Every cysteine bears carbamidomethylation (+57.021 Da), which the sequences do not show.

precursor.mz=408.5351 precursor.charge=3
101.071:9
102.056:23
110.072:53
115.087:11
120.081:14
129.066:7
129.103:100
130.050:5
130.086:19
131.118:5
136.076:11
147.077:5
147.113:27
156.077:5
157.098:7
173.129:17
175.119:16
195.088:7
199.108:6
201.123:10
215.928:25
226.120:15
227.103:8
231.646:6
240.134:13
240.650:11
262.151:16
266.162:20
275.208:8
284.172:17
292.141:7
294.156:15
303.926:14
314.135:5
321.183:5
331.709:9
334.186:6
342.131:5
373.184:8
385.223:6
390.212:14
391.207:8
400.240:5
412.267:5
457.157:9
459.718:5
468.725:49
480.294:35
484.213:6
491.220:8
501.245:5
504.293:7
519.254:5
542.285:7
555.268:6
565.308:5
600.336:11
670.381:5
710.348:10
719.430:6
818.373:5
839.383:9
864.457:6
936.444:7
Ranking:
#1 LSSPEDDPVHK (prob. 0.99)
Modifications: none
Elemental formula: C52H82N14O20
Calculated mass: 1222.5830 Da
Matched intensity: 54%
Bond coverage: 7 of 10
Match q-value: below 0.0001
Observed mass: 1222.583 Da
Peak assignments: 147.113 is y1+; 284.172 is y2+; 480.294 is y4+; 240.650 is y4++; 710.348 is y6+; 839.383 is y7+; 936.444 is y8+; 468.725 is y8++; 201.123 is b2+; 129.103 is y1-H2O+; 130.086 is y1-NH3+; 266.162 is y2-H2O+; 459.718 is y8-H2O++; 173.129 is a2+; 314.135 is internal-SPE; 334.186 is internal-PVH; 342.131 is internal-PED; 457.157 is internal-PEDD; 102.056 is immonium E; 110.072 is immonium H

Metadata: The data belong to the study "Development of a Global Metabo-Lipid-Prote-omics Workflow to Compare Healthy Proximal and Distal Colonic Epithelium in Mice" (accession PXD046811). Sampled organism(s): Mus musculus. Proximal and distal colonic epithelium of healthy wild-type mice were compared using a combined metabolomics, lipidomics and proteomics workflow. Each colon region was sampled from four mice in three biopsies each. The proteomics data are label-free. MTBE/MeOH/NH4Cl extraction; protein pellet lysed in urea, reduced, alkylated, trypsin digested, C18 desalted; nanoLC Q Exactive HF-X, DDA, positive mode. The peptides come from proteins digested with trypsin. The spectra come from Q Exactive HF-X, and fragmentation was by HCD.